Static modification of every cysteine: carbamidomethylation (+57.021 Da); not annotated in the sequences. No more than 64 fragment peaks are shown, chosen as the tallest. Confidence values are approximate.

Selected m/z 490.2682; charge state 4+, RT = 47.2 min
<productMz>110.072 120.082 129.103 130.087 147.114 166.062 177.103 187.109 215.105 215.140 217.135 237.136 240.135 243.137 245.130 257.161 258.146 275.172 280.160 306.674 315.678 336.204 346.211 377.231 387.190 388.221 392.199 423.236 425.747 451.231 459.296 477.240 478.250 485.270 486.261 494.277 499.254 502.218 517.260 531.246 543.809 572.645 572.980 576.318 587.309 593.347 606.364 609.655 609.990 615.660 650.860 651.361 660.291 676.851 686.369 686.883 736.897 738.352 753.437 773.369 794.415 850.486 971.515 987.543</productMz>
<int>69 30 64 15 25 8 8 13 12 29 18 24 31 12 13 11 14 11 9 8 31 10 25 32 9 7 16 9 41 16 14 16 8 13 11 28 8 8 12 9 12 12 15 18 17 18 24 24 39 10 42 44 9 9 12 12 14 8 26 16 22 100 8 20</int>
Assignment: LEKDTADVVHPFFLAQK
Reliability: very strong
Modifications: none | Calculated monoisotopic mass: 1957.0309 Da | Precursor error: +6.5 ppm | Intensity explained: 75% | Source protein: HAUS augmin-like complex subunit 2 (HAUS2, Q9NVX0) | Protein positions: 72-88 | Observed mass: 1957.044 Da
Interpreted peaks:
y1 147.114
y2 275.172
y3 346.211
y4 459.296
y5 606.364
y6 753.437
y7 850.486
y7^2 425.747
y8 987.543
y8^2 494.277
y9^2 543.809
y10^2 593.347
y11^2 650.860
y13^2 736.897
y14^2 794.415
y15^3 572.645
y16^3 615.660
b2 243.137
b4 486.261
b5 587.309
b7 773.369
b7^2 387.190
b9 971.515
b12^2 676.851
y1-H2O 129.103
y1-NH3 130.087
y2-H2O 257.161
y2-NH3 258.146
a2 215.140
internal DV-CO 187.109
internal DV 215.105
internal PF-CO 217.135
internal VH 237.136
internal PF 245.130
internal VVH 336.204
internal PFF 392.199
internal DVVH 451.231
internal PFFLA 576.318
imm(H) 110.072
imm(F) 120.082
y15^3 iso1 572.980
y11^2 iso1 651.361

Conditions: organism=Homo sapiens. Proteins were proteolysed with trypsin. The data were collected using HCD fragmentation.